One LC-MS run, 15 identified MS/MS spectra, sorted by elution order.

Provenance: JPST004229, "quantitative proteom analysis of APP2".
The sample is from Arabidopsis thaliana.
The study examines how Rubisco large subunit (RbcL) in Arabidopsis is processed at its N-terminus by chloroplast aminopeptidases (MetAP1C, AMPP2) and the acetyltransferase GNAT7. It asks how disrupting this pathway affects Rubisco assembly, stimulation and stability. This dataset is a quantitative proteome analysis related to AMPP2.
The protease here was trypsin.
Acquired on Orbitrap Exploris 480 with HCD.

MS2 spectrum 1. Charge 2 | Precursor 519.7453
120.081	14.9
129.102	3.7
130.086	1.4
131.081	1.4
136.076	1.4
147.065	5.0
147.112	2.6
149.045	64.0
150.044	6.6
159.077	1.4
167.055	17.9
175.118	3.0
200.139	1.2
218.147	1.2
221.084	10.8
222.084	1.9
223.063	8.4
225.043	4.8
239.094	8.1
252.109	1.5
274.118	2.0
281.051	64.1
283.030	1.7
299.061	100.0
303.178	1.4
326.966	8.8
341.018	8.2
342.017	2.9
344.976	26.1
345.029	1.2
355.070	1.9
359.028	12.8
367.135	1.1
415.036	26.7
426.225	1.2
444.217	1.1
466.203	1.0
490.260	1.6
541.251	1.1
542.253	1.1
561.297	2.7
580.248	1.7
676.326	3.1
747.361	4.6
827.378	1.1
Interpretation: GSFADAGQSAK (prob. 90%)
Fragment annotation:
147.11  y1
218.15  y2
490.26  y5
561.30  y6
676.33  y7
747.36  y8
129.10  y1-H2O
130.09  y1-NH3
200.14  y2-H2O
274.12  b3-H2O
120.08  imm F

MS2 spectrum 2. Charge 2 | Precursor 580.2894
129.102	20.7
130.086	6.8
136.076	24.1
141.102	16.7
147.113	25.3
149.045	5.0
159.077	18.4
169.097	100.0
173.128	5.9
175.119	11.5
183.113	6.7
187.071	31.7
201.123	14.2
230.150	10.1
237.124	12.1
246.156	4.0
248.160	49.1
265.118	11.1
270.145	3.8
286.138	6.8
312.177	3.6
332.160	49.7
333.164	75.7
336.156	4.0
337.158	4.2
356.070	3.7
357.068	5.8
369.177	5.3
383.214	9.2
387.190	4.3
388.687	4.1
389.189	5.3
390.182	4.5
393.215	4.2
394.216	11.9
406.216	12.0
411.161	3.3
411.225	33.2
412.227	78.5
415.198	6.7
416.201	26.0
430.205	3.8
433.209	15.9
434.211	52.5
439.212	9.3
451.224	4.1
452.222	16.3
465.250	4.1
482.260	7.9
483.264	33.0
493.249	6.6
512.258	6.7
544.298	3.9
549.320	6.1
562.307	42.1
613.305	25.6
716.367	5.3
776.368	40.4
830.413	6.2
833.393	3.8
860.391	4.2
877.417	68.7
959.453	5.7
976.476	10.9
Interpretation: LSENGQEINR (prob. 90%)
Fragment annotation:
175.12  y1
716.37  y6
830.41  y7
959.45  y8
201.12  b2
183.11  b2-H2O
173.13  a2

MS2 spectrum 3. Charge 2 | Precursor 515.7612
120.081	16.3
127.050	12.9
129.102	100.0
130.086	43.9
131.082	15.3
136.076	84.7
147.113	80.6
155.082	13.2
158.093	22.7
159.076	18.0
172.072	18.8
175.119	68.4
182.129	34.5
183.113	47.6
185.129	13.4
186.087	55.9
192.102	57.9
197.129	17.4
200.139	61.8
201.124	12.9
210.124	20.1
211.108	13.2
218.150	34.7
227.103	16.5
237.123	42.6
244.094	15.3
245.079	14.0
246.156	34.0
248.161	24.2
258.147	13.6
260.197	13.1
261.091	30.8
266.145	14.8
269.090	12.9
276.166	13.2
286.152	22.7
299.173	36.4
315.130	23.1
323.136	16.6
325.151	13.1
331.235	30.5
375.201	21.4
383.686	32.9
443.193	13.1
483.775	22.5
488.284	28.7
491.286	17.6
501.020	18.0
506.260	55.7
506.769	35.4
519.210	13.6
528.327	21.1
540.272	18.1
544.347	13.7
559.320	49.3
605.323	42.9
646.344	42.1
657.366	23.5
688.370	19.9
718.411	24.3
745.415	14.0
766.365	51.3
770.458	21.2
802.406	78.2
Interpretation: GNNVEEQLK (prob. 90%)
Fragment annotation:
147.11  y1
260.20  y2
646.34  y5
745.42  y6
172.07  b2
129.10  y1-H2O
130.09  y1-NH3
269.09  b3-NH3

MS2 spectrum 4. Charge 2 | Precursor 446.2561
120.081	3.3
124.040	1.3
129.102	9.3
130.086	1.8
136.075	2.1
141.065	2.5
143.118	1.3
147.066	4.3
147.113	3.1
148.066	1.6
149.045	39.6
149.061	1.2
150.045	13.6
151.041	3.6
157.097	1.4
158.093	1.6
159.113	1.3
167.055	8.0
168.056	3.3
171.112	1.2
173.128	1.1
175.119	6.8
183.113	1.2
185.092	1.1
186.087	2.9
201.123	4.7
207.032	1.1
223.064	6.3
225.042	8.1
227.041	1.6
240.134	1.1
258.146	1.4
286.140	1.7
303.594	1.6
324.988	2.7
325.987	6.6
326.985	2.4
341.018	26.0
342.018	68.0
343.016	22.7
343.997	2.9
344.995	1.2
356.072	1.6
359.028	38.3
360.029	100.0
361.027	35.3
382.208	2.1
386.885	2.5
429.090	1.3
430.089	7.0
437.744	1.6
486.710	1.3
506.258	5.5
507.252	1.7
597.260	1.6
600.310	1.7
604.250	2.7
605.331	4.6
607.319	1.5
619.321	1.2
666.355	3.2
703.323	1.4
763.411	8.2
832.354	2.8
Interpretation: KPSFLGSR (prob. 90%)
Fragment annotation:
175.12  y1
666.36  y6
763.41  y7
382.21  y7++
158.09  y1-NH3
437.74  precursor-NH3++
120.08  imm F

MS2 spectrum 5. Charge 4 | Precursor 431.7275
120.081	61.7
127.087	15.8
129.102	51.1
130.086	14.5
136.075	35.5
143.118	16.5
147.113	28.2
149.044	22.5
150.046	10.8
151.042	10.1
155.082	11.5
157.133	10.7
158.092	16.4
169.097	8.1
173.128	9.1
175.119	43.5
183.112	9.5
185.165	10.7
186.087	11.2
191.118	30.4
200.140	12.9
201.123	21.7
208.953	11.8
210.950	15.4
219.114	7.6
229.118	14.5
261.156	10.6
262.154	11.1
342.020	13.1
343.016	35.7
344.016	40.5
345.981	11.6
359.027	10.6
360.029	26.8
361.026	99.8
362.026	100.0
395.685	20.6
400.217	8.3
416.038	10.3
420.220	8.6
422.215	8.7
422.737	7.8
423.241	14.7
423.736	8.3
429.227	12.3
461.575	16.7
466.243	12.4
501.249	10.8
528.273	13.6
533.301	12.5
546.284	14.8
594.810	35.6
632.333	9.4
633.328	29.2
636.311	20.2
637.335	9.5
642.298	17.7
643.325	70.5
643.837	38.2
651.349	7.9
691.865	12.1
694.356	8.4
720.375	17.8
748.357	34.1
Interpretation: VNAGPPPPKREDGFSR (prob. 99%)
Fragment annotation:
175.12  y1
262.15  y2
466.24  y4
546.28  y9++
594.81  y10++
643.33  y11++
429.23  y11+++
691.87  y12++
461.58  y12+++
720.38  y13++
633.33  b7
420.22  b12+++
158.09  y1-NH3
120.08  imm F

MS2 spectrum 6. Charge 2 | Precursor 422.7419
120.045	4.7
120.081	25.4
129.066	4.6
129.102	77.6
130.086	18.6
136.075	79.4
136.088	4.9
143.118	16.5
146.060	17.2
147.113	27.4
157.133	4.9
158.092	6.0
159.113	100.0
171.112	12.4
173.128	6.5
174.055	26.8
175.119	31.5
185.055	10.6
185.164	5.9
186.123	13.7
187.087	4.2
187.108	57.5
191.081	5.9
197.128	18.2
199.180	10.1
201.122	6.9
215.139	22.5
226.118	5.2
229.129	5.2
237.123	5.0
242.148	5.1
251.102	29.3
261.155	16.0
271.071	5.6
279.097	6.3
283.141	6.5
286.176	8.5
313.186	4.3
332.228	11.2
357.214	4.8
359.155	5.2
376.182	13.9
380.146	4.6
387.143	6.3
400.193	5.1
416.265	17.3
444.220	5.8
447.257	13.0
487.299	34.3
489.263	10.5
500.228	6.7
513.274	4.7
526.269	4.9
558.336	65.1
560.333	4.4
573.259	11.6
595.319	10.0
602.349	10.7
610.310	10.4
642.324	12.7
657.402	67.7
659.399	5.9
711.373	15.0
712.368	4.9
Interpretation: EILIDNK (prob. 90%)
Fragment annotation:
147.11  y1
261.16  y2
376.18  y3
489.26  y4
602.35  y5
129.10  y1-H2O
130.09  y1-NH3
359.16  y3-NH3
215.14  a2

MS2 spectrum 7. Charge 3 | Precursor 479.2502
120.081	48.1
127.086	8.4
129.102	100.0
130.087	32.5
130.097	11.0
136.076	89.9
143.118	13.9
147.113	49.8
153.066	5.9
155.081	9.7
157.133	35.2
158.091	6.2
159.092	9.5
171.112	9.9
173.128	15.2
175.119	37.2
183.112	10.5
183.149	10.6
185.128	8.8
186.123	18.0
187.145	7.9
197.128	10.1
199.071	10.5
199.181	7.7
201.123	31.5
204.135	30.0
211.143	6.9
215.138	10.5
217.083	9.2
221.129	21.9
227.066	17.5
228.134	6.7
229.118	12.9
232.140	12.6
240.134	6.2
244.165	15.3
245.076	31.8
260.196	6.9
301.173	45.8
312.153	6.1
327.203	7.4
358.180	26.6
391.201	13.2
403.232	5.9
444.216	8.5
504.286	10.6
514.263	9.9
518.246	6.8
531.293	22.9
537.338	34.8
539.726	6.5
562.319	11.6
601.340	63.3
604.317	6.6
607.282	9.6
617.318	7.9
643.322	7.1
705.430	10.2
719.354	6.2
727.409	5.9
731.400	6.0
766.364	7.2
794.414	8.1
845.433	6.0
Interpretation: YNNVLLDGRPM[Oxidation]K (prob. 90%)
Fragment annotation:
147.11  y1
391.20  y3
719.35  y6
604.32  b5
129.10  y1-H2O
130.09  y1-NH3
327.20  y3-CH4SO
514.26  b9-H2O++
136.08  imm Y

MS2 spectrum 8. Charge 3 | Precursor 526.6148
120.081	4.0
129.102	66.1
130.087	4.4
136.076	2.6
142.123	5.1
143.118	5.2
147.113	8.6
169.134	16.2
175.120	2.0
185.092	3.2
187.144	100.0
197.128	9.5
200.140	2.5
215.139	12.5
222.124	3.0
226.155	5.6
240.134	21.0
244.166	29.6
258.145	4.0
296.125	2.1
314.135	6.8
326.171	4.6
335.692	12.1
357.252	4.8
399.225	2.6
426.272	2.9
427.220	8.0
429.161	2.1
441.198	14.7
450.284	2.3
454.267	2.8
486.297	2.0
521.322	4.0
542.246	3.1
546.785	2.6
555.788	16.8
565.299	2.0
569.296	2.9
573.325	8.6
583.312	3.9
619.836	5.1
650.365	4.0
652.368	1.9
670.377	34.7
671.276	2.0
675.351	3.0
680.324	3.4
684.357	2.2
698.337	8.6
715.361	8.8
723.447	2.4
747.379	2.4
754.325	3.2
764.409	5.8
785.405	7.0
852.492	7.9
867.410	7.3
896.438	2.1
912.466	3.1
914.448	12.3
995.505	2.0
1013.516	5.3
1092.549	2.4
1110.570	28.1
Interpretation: KGLTAEDVNEAFRK (prob. 90%)
Fragment annotation:
147.11  y1
450.28  y3
521.32  y4
650.37  y5
764.41  y6
715.36  b7
129.10  y1-H2O
130.09  y1-NH3
747.38  y6-NH3
454.27  b5-NH3
583.31  b6-NH3
698.34  b7-NH3
120.08  imm F

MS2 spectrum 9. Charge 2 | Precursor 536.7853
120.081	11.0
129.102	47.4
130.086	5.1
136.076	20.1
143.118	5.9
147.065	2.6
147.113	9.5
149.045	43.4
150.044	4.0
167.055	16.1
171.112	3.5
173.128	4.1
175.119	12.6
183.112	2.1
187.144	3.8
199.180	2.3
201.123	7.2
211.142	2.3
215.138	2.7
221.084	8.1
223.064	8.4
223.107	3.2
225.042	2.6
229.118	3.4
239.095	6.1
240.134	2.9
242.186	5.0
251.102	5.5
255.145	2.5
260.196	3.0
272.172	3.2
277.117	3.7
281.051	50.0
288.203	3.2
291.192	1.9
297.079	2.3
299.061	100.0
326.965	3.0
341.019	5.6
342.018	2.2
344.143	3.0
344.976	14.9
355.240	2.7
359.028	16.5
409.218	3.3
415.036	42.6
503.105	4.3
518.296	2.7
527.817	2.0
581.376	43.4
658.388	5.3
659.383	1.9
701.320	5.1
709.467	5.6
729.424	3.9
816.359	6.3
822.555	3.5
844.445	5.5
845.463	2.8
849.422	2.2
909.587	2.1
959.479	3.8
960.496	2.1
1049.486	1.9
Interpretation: LDDAGAILER (prob. 90%)
Fragment annotation:
175.12  y1
658.39  y6
729.42  y7
844.45  y8
959.48  y9
229.12  b2
344.14  b3
201.12  a2
Likely co-fragmented peptide: YSLKPLVPR/2 at m/z 536.83, with b2 251.10, y2 272.17, y5 581.38, y6 709.47, y7 822.56, y8 909.59

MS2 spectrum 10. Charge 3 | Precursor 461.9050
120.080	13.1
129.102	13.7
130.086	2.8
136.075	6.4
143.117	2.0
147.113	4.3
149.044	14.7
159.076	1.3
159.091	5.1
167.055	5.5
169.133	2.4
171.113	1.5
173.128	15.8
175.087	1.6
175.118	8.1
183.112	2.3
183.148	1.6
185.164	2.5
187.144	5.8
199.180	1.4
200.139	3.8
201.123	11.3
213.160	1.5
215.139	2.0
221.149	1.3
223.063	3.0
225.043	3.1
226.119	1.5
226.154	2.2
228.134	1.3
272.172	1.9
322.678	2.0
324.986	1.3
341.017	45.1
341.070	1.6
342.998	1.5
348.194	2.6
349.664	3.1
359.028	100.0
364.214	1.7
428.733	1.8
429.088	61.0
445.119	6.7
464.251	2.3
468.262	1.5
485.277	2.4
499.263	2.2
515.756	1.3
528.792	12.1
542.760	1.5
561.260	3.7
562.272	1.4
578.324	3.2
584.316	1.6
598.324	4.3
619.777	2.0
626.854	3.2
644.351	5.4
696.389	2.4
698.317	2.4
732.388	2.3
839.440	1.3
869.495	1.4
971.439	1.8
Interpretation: SLVLSWHSSPDR (prob. 90%)
Fragment annotation:
175.12  y1
561.26  y5
698.32  y6
349.66  y6++
971.44  y8
542.76  y9++
201.12  b2
499.26  b9++
183.11  b2-H2O
173.13  a2
159.09  imm W

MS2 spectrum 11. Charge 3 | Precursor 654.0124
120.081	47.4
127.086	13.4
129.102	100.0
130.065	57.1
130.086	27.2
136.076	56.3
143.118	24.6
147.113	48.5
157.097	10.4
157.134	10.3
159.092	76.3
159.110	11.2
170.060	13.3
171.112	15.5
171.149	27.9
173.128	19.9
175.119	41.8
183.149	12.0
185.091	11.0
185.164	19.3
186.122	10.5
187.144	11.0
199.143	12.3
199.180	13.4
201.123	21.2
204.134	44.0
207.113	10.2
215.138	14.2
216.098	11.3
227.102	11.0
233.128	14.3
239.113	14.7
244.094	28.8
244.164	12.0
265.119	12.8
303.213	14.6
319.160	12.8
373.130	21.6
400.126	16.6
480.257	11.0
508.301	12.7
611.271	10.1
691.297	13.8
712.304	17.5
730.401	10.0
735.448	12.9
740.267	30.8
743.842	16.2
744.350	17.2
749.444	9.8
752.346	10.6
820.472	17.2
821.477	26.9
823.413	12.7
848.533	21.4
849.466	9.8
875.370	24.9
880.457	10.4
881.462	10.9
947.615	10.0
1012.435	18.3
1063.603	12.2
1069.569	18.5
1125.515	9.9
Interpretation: VVPRPSVLVNM[Oxidation]SLEEM[Oxidation]K (prob. 90%)
Fragment annotation:
147.11  y1
752.35  y6
199.14  b2
735.45  b7
848.53  b8
947.62  b9
129.10  y1-H2O
130.09  y1-NH3
171.15  a2

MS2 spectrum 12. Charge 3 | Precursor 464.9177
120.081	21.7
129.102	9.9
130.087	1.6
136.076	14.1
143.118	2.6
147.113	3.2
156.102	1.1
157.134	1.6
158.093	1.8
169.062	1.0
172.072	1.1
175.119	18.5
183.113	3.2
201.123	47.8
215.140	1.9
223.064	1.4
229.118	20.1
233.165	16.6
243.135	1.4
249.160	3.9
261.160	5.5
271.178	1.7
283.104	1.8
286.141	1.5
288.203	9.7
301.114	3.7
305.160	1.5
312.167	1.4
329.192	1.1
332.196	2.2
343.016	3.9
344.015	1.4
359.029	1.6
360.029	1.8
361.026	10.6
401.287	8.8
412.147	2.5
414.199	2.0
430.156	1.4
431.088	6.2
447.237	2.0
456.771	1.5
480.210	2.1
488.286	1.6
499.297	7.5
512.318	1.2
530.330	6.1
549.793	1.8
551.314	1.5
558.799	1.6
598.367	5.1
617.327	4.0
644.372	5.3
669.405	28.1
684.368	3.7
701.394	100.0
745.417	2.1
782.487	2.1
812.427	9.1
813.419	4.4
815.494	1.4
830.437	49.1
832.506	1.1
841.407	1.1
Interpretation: YIEEIKEALER (prob. 85%)
Fragment annotation:
175.12  y1
488.29  y4
617.33  y5
745.42  y6
558.80  y9++
158.09  y1-NH3
549.79  y9-H2O++
249.16  a2
136.08  imm Y

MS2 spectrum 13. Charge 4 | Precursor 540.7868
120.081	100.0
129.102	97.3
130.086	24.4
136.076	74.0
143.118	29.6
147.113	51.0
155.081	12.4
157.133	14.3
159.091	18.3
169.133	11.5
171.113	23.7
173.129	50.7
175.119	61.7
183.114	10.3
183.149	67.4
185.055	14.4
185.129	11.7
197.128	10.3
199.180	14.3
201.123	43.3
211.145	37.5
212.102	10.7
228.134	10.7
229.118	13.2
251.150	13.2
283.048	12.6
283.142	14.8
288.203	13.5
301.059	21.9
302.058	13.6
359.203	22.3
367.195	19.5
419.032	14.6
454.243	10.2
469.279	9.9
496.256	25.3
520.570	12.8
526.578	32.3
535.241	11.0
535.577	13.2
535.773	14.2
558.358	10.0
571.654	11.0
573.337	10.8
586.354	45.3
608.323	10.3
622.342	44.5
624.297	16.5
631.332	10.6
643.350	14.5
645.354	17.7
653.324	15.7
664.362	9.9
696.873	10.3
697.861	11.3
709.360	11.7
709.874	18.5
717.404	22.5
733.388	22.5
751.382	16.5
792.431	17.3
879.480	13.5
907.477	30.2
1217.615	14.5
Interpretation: KGSITVM[Oxidation]PIFYGVEPNHVR (prob. 90%)
Fragment annotation:
175.12  y1
622.34  y5
751.38  y6
907.48  y8
454.24  y8++
535.77  y9++
1217.62  y10
586.35  b6
733.39  b7
367.20  b7++
469.28  b5-H2O
696.87  b13-NH3++
558.36  a6
120.08  imm F
136.08  imm Y

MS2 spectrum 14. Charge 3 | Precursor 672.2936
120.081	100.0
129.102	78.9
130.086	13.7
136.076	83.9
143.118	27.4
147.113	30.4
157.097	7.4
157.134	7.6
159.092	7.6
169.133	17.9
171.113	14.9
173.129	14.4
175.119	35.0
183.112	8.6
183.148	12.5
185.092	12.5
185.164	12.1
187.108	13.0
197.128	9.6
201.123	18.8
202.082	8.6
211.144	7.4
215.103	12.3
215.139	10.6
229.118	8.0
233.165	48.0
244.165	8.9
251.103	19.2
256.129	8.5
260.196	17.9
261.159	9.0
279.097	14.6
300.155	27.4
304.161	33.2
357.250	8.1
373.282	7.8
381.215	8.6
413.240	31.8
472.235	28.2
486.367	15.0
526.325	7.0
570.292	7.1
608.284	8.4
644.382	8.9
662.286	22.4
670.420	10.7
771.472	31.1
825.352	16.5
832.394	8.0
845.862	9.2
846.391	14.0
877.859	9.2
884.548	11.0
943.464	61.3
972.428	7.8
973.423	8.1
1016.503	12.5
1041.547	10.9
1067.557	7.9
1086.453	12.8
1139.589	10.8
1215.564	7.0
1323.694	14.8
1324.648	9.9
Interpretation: FIYDM[Oxidation]DKNFYGWDER (prob. 99%)
Fragment annotation:
175.12  y1
304.16  y2
662.29  y5
825.35  y6
972.43  y7
1086.45  y8
877.86  y13++
261.16  b2
845.86  y13-CH4SO++
233.17  a2
120.08  imm F
136.08  imm Y
159.09  imm W
973.42  y7 iso1
Likely co-fragmented peptide: GLEAAM[Oxidation]KDIALITGQKPIK/3 at m/z 671.72, with y1 147.11, b2 171.11, y2 260.20, b3 300.16, y3 357.25, y6 670.42, y7 771.47, b10 1016.50

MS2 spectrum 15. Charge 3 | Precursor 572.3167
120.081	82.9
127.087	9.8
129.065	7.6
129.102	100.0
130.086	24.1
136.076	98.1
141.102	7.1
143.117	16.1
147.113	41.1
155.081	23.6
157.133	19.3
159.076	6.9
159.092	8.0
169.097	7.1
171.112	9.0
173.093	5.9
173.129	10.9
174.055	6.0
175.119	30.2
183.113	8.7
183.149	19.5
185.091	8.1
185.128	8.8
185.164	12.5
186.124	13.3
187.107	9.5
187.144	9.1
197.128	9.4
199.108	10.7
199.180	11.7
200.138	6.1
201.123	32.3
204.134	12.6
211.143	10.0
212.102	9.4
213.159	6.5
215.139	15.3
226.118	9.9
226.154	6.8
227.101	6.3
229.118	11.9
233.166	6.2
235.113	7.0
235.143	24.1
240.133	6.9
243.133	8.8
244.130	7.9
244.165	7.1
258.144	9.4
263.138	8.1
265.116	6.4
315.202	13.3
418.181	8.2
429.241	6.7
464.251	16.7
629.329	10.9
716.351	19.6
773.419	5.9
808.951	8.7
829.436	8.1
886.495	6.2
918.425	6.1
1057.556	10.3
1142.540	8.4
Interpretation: VYGPIKDLLSAENPAK (prob. 99%)
Fragment annotation:
147.11  y1
315.20  y3
429.24  y4
629.33  y6
716.35  y7
829.44  y8
1057.56  y10
263.14  b2
773.42  b7
886.50  b8
129.10  y1-H2O
130.09  y1-NH3
200.14  y2-H2O
201.12  y2-NH3
235.14  a2
136.08  imm Y